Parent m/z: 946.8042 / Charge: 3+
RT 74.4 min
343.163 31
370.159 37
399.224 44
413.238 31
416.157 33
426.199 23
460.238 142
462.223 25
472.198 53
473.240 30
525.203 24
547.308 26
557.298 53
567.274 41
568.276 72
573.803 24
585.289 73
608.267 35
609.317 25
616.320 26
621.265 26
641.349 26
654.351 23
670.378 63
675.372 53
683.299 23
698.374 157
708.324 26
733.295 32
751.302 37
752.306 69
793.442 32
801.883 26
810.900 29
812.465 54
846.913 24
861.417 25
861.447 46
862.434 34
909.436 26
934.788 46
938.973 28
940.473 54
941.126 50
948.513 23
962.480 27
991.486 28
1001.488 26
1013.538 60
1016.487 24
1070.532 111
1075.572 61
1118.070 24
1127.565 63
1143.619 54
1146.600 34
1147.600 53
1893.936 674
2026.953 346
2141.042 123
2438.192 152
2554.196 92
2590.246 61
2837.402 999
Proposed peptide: LGLDGELLSDSASFNTAALTGESKPDTK with an M+1 precursor (confidence 80%) or LGLDGELLSDSASFN(deam)TAALTGESKPDTK (confidence 5%)
Peak annotations (top candidate): 2837.402: prec | 2026.953: y20 | 698.374: b7 | 460.238: y4 | 1070.532: y21(2+) | 2554.196: y25 | 585.289: b6 | 568.276: b6-H2O iso1 | 670.378: a7 | 1075.572: y10 | 2590.246: b26 | 940.473: prec-H2O(3+) | 675.372: y6 | 1147.600: y11 iso1 | 399.224: b4 | 567.274: b6-H2O | 1146.600: y11 | 793.442: b8-H2O | 413.238: internal GELL | 343.163: internal GLDG | 962.480: y9 | 609.317: y12(2+) | 861.417: y8 | 573.803: y11(2+) | 1118.070: y22-H2O(2+)

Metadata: Organism of origin: Flavobacterium johnsoniae. Sample details: medium: CYE medium. Peptides were generated by digestion with trypsin. Acquisition was done on timsTOF Pro.